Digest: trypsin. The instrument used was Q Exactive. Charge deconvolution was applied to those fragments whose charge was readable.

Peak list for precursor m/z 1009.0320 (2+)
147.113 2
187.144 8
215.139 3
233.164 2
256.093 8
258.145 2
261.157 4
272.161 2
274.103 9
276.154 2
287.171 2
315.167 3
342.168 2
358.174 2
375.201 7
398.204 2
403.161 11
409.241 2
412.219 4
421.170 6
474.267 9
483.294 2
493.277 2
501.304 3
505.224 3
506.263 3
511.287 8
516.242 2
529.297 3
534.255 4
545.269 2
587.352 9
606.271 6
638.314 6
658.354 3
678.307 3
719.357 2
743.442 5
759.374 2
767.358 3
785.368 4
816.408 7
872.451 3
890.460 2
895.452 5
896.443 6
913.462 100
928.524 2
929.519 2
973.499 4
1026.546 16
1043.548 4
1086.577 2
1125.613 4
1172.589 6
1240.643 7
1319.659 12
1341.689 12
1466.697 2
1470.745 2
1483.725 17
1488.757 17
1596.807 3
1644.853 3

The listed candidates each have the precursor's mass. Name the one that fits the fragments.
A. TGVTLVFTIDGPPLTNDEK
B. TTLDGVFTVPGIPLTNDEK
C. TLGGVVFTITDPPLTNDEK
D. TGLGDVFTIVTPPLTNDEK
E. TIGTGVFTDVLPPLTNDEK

Answer: E
Matching b and y ions: 8 for A, 6 for B, 9 for C, 8 for D and 16 for E.

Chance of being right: 0.99
Identified fragments: 147.113 = y(1), 276.154 = y(2), 505.224 = y(4), 606.271 = y(5), 719.357 = y(6), 816.408 = y(7), 913.462 = y(8), 1026.546 = y(9), 1125.613 = y(10), 1240.643 = y(11), 1341.689 = y(12), 1488.757 = y(13), 1644.853 = y(15), 215.139 = b(2), 272.161 = b(3), 529.297 = b(6), 258.145 = y(2)-18, 895.452 = y(8)-18, 896.443 = y(8)-17, 1470.745 = y(13)-18, 412.219 = b(5)-18, 511.287 = b(6)-18, 658.354 = b(7)-18, 973.499 = b(10)-18, 1086.577 = b(11)-18, 187.144 = a(2), 501.304 = a(6), 315.167 = internal GTGV, 638.314 = internal PPLTND